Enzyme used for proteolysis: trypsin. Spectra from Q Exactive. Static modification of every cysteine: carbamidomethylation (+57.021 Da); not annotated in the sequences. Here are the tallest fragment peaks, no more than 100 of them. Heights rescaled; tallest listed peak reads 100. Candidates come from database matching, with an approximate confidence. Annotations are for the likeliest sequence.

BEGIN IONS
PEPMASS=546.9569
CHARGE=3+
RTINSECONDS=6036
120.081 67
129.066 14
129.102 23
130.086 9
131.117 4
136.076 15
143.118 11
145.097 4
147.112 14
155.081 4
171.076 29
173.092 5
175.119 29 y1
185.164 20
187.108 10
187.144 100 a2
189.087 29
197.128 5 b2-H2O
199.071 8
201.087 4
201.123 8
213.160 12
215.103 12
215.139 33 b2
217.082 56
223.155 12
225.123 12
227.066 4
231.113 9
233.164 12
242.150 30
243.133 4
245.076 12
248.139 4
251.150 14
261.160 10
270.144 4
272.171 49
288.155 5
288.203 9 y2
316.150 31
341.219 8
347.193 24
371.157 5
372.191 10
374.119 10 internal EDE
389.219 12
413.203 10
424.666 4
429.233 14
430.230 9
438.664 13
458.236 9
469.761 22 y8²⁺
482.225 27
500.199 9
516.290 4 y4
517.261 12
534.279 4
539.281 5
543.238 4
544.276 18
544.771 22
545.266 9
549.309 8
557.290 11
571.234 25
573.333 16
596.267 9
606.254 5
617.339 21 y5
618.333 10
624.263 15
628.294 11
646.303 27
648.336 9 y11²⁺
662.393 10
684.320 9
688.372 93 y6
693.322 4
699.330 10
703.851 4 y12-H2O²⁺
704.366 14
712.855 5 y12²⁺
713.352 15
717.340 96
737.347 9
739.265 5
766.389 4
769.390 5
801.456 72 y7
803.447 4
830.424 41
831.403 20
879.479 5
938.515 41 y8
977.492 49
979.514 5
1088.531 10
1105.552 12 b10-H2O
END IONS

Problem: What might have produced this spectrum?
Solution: TLEDELHIATNNLR - 0.90

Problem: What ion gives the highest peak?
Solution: The peak at m/z 187.144 comes from a2, that is, the first 2 residues (TL), charge 1+, minus CO.